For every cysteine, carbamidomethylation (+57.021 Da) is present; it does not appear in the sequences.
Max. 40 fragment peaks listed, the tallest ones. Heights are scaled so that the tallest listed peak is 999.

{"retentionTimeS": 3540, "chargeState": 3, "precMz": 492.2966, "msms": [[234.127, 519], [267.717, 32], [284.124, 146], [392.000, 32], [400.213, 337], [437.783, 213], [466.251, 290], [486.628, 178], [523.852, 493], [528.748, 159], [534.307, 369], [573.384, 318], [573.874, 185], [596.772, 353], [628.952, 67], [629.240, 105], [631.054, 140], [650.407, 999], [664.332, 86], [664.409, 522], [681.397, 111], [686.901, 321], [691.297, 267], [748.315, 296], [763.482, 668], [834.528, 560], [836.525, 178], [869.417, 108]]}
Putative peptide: (ac)-ASEVVLALPHKLR (strong, 90%)
Chemical formula: C67H115N19O18 | Theoretical neutral mass: 1473.8667 Da | Error: +0.8 ppm | Backbone bonds with an ion: 5 of 12 | Protein match: NADH dehydrogenase [ubiquinone] 1 beta subcomplex subunit 9 (CHLRE_11g467668v5, Q6UKY8) | Position in protein: 2-14 | Protein's organism: Chlamydomonas reinhardtii | Precursor neutral mass: 1473.868 Da | Residues whose order the peaks leave open: A1-E3, V5-L6, P9-R13
Peak identities: {"650.407": "y5", "763.482": "y6", "834.528": "y7", "523.852": "y9++", "573.384": "y10++", "486.628": "p-NH3+++"}

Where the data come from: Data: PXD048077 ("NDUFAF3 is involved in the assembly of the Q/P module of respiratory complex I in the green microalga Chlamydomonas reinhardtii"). Sample source (organism): Chlamydomonas reinhardtii. Sample conditions: material: purified mitochondria; extract: immunoprecipitation eluate. The protease used was trypsin. These spectra were measured on Q Exactive.